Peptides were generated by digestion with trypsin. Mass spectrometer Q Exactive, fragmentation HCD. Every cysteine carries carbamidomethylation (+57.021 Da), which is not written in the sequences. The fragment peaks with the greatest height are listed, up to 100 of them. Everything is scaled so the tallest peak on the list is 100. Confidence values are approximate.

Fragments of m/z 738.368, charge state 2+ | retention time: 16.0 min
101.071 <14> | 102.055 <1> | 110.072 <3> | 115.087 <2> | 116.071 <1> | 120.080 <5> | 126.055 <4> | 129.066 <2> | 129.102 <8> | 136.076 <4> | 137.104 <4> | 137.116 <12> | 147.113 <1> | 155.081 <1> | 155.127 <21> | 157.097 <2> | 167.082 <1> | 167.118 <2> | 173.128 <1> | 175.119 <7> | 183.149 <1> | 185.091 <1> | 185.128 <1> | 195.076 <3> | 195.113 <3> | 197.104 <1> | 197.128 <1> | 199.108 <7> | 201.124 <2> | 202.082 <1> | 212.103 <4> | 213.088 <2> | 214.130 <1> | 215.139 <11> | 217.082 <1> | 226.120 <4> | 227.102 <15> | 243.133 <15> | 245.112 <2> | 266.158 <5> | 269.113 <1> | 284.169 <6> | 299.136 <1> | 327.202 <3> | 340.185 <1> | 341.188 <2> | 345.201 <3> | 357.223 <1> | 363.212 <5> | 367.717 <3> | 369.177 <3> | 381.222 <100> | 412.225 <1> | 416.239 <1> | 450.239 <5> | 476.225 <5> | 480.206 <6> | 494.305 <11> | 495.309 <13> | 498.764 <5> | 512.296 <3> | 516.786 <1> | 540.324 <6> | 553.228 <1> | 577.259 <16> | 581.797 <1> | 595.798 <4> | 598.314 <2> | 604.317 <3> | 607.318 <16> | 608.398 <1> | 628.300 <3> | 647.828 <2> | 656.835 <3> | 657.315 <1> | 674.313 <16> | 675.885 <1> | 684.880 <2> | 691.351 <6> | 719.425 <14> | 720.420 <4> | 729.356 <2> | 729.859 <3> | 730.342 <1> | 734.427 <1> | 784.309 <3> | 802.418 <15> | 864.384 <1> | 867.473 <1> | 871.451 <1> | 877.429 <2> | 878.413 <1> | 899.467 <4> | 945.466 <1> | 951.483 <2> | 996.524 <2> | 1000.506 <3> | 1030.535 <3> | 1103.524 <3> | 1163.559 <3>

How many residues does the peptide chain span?
13 amino acid residues.

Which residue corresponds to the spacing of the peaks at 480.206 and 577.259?
Observed difference: 97.053. Matching residue: proline (P). Residue mass: 97.053.

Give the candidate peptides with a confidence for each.
  FDGRPTKPPPNSY, probability 0.98

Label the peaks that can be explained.
120.080 [imm F] | 136.076 [imm Y] | 269.113 [y2] | 299.136 [int. PNS] | 327.202 [int. PTK] | 450.239 [b8^2] | 476.225 [b4] | 480.206 [y4] | 498.764 [b9^2] | 577.259 [y5] | 595.798 [b11-NH3^2] | 598.314 [y11-H2O^2] | 604.317 [b11^2] | 607.318 [y11^2] | 647.828 [b12^2] | 729.356 [prec-H2O^2] | 729.859 [prec-NH3^2] | 802.418 [b7] | 899.467 [b8] | 996.524 [b9] | 1000.506 [y9]

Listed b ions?
b4, b7, b8, b9, b11 and b12.

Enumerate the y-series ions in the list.
y2, y4, y5, y9 and y11.